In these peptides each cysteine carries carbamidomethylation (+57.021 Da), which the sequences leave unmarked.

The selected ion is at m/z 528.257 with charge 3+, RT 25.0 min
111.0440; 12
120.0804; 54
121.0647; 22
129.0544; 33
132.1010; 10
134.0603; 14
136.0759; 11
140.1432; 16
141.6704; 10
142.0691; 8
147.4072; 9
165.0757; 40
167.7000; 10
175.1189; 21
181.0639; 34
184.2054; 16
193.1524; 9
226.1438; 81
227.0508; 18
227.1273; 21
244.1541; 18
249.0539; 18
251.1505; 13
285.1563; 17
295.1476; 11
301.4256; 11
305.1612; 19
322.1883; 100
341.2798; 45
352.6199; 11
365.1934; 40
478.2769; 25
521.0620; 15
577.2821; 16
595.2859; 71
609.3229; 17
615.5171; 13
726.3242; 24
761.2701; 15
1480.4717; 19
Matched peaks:
y1 +R 175.1189
y2 +F 322.1883
y5 +GTD 595.2859
y6 +M 726.3242
b3 +INH 365.1934
b4 +I 478.2769
b5 +M 609.3229
b5²⁺ 305.1612
immonium F 120.0804
Proposed sequence: INHIMFTMGTDFR
Match confidence: firm, 99%
Mods: none
Formula: C70H107N19O19S2
Monoisotopic mass: 1581.7432 Da
Intensity explained: 38%
Bonds covered: 7 of 12

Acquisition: Conditions of this sample: organism: Arabidopsis thaliana; strain: Columbia; material: native 2D gel piece of submerged culture medium; genotype: wild type; medium: B5 liquid medium with 1% sucrose; extract: in-gel Lys-C/trypsin digest. enzyme=trypsin. Which instrument and fragmentation? Q Exactive and HCD.